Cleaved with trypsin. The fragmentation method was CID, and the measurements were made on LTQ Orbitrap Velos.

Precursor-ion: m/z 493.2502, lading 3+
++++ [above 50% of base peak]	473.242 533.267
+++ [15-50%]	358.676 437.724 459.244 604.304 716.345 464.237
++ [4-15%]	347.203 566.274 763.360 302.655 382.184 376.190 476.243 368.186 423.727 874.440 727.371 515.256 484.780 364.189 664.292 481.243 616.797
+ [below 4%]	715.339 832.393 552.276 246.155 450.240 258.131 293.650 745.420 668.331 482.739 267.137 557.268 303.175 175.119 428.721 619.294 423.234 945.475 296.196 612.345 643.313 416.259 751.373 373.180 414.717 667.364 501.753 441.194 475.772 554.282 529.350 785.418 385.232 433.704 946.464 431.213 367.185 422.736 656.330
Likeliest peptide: AGIRDVDFAGETAR
Probability: 99%
Competing matches: none close
PTMs: none; Explained intensity: 67%; Cleavages seen: 8 of 13; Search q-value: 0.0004; Residues the ladder does not order: A1-V6
Ions assigned:
175.12 → y_1
246.16 → y_2
258.13 → y_5-H2O++
267.14 → y_5++
293.65 → y_6-H2O++
302.66 → y_6++
347.20 → y_3
364.19 → b_7++
367.19 → y_7-H2O++
376.19 → y_7++
428.72 → b_8-H2O++
433.70 → y_8++
437.72 → b_8++
464.24 → b_9-H2O++
473.24 → b_9++
476.24 → y_4
501.75 → b_10++
515.26 → y_5-H2O
533.27 → y_5
557.27 → b_11-H2O++
566.27 → b_11++
604.30 → y_6
612.35 → b_6
616.80 → b_12++
643.31 → b_13-H2O++
727.37 → b_7
751.37 → y_7
874.44 → b_8
945.48 → b_9